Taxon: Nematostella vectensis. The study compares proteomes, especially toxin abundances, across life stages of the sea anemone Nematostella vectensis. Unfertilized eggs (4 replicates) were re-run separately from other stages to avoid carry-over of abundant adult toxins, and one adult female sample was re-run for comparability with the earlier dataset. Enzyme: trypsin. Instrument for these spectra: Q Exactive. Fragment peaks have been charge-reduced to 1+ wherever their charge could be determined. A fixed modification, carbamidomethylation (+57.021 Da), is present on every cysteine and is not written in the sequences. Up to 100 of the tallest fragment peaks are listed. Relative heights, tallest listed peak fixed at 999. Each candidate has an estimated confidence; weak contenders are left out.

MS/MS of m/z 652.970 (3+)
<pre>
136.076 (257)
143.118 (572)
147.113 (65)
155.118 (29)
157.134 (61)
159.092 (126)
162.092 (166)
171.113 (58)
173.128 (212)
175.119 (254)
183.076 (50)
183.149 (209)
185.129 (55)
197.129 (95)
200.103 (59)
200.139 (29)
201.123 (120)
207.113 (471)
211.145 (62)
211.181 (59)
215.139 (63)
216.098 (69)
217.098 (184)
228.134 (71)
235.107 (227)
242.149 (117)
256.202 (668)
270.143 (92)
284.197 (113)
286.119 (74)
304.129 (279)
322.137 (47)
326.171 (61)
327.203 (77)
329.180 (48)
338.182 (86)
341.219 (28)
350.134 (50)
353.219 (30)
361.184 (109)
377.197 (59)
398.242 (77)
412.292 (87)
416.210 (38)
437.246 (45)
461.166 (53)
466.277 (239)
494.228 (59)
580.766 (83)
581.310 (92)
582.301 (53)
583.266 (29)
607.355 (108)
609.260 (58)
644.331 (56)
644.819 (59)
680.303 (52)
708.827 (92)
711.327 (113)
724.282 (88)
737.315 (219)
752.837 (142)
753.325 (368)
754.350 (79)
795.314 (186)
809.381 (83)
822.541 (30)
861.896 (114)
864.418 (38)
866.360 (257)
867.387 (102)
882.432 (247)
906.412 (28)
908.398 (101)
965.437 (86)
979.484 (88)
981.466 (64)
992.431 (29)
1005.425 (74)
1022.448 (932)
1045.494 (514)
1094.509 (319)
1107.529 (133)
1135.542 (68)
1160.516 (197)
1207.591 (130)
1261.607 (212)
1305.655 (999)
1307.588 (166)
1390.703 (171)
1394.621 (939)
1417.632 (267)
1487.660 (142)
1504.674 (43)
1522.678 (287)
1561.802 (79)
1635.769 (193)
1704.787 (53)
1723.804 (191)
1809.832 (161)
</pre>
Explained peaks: 175.12 -> y1, 338.18 -> y2, 466.28 -> y3, 581.31 -> y4, 377.20 -> y6++, 882.43 -> y7, 1045.49 -> y8, 1160.52 -> y9, 580.77 -> y9++, 1307.59 -> y10, 1394.62 -> y11, 1522.68 -> y12, 1635.77 -> y13, 861.90 -> y14++, 1809.83 -> y15, 235.11 -> b2, 322.14 -> b3, 864.42 -> y7-H2O, 1504.67 -> y12-H2O, 752.84 -> y12-H2O++, 753.33 -> y12-NH3++, 809.38 -> y13-H2O++, 1704.79 -> y14-H2O, 217.10 -> b2-H2O, 304.13 -> b3-H2O, 207.11 -> a2, 329.18 -> internal SLQ, 350.13 -> internal SFD, 416.21 -> internal SSLQ, 136.08 -> imm. Y
Top candidate: FSSLQSFDYETADKYR
Confidence in the match: 99%
Modified residues: none; Explained intensity: 38%; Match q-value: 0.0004